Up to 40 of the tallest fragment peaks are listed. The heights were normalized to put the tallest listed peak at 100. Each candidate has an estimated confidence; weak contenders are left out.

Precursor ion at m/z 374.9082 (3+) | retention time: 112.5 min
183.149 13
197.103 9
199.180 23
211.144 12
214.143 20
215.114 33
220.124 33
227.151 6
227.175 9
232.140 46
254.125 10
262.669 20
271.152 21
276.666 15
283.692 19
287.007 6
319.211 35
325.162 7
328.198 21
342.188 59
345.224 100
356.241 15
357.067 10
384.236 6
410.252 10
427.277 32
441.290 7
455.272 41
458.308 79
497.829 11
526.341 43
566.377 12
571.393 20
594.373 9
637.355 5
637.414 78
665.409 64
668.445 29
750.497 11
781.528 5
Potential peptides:
  AGGRIPLIIGR (confidence 0.99)
Calculated monoisotopic mass: 1121.7033 Da | Mass error: -0.5 ppm | Explained intensity: 76% | Cleavages seen: 8 of 10 | Source protein: Aconitate hydratase B (acn, Q8KEY9) | Protein positions: 332-342
Explained peaks: int IP-28 (183.15), int LI-28 (199.18), int IP (211.14), y2-17 (215.11), int LI (227.18), y2 (232.14), int GGR (271.15), b6(2+) (276.67), b4-17 (325.16), y3-17 (328.20), b4 (342.19), y3 (345.22), int GGRI (384.24), a5 (427.28), b5 (455.27), y4 (458.31), y9(2+) (497.83), y10(2+) (526.34), y5 (571.39), a7 (637.41), b7 (665.41), y6 (668.45), y7 (781.53)

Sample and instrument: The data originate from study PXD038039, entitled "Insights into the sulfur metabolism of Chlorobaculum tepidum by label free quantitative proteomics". Organism(s): Chlorobaculum tepidum TLS. Sample details: material: whole cell lysate; time: 40 hours post incubation. Digestion enzyme: trypsin. Fragmented by HCD.